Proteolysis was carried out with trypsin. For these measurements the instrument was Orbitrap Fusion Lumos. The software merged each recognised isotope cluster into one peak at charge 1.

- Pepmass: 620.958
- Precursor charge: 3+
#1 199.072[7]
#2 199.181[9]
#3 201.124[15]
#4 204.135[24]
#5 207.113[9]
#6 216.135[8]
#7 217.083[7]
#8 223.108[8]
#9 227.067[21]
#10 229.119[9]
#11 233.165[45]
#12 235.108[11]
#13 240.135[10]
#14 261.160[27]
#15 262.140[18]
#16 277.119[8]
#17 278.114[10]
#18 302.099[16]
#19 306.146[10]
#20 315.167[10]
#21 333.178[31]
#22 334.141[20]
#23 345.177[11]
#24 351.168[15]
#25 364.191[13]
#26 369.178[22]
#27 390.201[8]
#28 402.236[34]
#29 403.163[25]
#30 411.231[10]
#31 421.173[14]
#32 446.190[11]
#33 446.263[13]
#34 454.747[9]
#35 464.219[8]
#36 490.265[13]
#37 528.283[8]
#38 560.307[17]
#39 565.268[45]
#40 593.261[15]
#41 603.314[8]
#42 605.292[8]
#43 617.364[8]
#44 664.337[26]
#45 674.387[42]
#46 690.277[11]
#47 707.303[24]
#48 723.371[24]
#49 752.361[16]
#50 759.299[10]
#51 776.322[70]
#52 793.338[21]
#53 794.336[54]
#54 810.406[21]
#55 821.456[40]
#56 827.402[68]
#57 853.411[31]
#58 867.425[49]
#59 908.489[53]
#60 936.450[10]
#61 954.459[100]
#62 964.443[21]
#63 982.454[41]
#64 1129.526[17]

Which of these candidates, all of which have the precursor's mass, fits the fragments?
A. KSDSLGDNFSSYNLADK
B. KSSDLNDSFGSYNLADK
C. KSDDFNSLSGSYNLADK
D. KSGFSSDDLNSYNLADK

Selected: C, KSDDFNSLSGSYNLADK.

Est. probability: 99%
Annotation: 216.14 b2 | 262.14 y2 | 315.17 y3-H2O | 333.18 y3 | 345.18 int(SLSG) | 446.19 b4 | 446.26 y4 | 560.31 y5 | 565.27 a5 | 593.26 b5 | 690.28 b6-NH3 | 707.30 b6 | 723.37 y6 | 776.32 b7-H2O | 794.34 b7 | 810.41 y7 | 867.43 y8 | 936.45 y9-H2O | 954.46 y9